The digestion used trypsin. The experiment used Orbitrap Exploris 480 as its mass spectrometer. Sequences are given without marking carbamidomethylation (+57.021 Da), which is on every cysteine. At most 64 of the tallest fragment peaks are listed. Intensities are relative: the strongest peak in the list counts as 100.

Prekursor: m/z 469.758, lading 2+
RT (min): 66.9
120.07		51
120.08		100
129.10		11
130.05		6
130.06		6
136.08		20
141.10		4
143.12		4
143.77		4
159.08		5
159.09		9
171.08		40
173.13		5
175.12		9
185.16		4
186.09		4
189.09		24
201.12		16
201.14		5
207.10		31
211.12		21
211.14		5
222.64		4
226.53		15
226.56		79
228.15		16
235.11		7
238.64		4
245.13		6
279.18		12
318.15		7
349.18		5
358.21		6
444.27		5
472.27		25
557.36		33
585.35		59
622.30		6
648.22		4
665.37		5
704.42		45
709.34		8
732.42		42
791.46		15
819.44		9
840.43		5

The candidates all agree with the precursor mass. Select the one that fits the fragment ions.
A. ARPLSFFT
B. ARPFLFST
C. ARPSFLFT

Option B, ARPFLFST.

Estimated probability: 0.98
Identified fragments: y1 120.07, imm F 120.08, y2-H2O 189.09, y2 207.10, b2-NH3 211.12, b2 228.15, int. FS 235.11, int. PF 245.13, int. PFL 358.21, a4 444.27, b4 472.27, a5 557.36, b5 585.35, a6 704.42, b6 732.42, a7 791.46, b7 819.44